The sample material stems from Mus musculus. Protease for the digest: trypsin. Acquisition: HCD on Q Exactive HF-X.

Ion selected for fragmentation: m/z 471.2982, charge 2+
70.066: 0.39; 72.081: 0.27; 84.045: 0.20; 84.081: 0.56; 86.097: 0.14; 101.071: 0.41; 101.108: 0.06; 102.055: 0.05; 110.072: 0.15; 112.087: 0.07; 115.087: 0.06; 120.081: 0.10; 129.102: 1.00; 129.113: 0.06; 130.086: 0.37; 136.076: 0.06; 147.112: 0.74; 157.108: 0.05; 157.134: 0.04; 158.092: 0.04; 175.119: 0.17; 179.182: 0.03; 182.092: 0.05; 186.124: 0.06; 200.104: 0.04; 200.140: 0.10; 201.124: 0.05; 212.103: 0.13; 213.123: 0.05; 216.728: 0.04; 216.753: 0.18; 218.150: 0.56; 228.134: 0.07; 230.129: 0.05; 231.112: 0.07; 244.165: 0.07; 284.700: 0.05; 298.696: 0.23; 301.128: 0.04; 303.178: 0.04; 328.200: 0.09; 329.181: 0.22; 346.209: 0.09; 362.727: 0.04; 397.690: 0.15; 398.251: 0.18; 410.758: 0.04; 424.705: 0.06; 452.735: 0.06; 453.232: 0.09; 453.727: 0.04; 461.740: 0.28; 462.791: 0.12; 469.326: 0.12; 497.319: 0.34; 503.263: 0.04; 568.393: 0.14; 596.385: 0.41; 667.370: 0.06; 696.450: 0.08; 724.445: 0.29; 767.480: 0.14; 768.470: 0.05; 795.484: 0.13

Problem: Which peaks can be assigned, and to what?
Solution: [(147.112, "y1 +K"), (218.150, "y2 +A"), (346.209, "y3 +Q"), (398.251, "b3 +RLQ"), (497.319, "b4 +V"), (596.385, "b5 +V"), (298.696, "b5++"), (724.445, "b6 +Q"), (362.727, "b6++"), (795.484, "b7 +A"), (129.102, "y1-H2O"), (130.086, "y1-NH3"), (200.140, "y2-H2O"), (201.124, "y2-NH3"), (328.200, "y3-H2O"), (329.181, "y3-NH3"), (129.113, "a1"), (469.326, "a4"), (568.393, "a5"), (696.450, "a6"), (200.104, "int. QA"), (228.134, "int. QV"), (72.081, "imm. V"), (84.045, "imm. Q-NH3"), (84.081, "imm. K-NH3"), (86.097, "imm. L/I"), (101.071, "imm. Q"), (101.108, "imm. K"), (112.087, "imm. R-NH3")]

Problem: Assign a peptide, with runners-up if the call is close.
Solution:
1. RLQVVQAK (near certain)